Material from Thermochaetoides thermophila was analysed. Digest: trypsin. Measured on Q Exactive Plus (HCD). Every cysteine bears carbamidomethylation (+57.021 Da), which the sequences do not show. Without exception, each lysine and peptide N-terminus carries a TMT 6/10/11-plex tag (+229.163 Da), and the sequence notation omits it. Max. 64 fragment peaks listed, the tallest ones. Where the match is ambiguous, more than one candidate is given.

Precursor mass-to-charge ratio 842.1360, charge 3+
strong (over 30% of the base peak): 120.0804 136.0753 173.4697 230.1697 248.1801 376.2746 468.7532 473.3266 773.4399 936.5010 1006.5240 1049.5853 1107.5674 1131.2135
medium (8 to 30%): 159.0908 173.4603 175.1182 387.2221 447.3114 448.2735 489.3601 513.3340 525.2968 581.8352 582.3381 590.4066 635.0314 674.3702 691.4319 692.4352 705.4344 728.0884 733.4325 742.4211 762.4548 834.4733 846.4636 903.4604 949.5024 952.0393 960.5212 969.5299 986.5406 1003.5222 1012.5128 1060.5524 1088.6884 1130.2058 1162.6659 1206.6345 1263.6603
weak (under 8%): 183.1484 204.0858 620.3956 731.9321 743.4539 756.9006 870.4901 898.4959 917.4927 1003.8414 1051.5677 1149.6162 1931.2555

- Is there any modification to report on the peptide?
  Nope.

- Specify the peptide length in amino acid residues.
  19 amino acid residues.

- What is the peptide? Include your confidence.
  AFPEVYLIVGVTGDEDTLK (prob. 99%)

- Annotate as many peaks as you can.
  b6 (936.5010) | y1 (376.2746) | b5 (773.4399) | b7 (1049.5853) | imm(Y) (136.0753) | y7 (1006.5240) | y8 (1107.5674) | whole tag (230.1697) | imm(F) (120.0804) | y10 (1263.6603) | b8 (1162.6659) | y2 (489.3601) | y5 (834.4733) | y6 (949.5024) | y4 (705.4344) | b4 (674.3702) | y3 (590.4066) | y9 (1206.6345) | b2 (448.2735)

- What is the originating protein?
  choline-phosphate cytidylyltransferase (CTHT_0045960, G0S9I0, Chaetomium thermophilum), residues 171 to 189.